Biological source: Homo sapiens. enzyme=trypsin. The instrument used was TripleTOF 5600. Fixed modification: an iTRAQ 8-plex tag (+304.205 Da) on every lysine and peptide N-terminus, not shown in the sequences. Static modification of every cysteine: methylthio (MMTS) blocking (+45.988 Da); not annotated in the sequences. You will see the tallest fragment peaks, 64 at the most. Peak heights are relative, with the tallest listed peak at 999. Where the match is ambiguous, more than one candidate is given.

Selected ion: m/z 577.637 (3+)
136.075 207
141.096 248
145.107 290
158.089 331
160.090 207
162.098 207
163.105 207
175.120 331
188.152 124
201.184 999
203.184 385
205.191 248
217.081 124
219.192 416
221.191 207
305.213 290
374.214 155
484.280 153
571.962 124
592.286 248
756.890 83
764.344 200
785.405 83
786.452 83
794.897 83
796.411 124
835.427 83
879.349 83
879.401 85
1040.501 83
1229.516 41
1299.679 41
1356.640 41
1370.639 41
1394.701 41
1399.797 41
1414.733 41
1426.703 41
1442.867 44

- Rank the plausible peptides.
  {"KDDGDAAMGSR": "98%"}

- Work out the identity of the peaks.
  160.090 y3++ | 175.120 y1 | 305.213 tag ion | 484.280 b3++ | 571.962 parent-NH3+++ | 592.286 y6 | 764.344 y8 | 879.349 y9 | 1394.701 b8-H2O